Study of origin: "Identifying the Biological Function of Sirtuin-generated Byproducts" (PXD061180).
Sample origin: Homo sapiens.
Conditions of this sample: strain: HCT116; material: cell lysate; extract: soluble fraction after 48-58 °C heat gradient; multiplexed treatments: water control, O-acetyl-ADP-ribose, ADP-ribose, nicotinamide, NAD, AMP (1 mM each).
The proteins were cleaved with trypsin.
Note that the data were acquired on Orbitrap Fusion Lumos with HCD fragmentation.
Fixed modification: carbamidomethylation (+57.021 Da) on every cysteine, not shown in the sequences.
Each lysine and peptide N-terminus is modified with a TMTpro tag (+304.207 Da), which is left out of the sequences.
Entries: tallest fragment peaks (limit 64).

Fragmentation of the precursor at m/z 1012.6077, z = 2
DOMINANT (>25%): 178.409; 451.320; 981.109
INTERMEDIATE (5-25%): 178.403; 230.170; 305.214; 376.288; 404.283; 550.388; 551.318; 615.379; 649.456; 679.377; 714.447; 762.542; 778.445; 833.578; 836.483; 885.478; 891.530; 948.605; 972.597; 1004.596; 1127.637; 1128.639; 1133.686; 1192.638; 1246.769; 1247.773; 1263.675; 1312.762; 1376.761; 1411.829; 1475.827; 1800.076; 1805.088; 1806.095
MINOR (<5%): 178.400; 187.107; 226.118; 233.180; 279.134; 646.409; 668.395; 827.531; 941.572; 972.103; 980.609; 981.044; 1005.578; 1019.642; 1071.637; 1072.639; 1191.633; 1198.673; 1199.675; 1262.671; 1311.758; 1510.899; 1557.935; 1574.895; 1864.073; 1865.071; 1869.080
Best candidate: VM(ox)QVLNADAIVVK
Reliability: confident, 99%
Close rivals: none in contention
Modified residues: oxidation on M2
Calculated mass: 2023.1997 Da
Intensity explained: 47%
Backbone bonds with an ion: 12 of 12
Organism: Homo sapiens
Precursor neutral mass: 2023.201 Da
Marked peaks: 305.214 is tag ion | 376.288 is a1 | 404.283 is b1 | 451.320 is y1 | 550.388 is y2 | 551.318 is b2 | 615.379 is y9-NH3(2+) | 649.456 is y3 | 679.377 is b3 | 714.447 is b4-CH4SO | 762.542 is y4 | 778.445 is b4 | 827.531 is b5-CH4SO | 833.578 is y5 | 891.530 is b5 | 941.572 is b6-CH4SO | 948.605 is y6 | 980.609 is prec-CH4SO(2+) | 1005.578 is b6 | 1019.642 is y7 | 1127.637 is b8-CH4SO | 1128.639 is b8-CH4SO M+1 | 1133.686 is y8 | 1191.633 is b8 | 1198.673 is b9-CH4SO | 1199.675 is b9-CH4SO M+1 | 1246.769 is y9 | 1247.773 is y9 M+1 | 1262.671 is b9 | 1263.675 is b9 M+1 | 1311.758 is b10-CH4SO | 1312.762 is b10-CH4SO M+1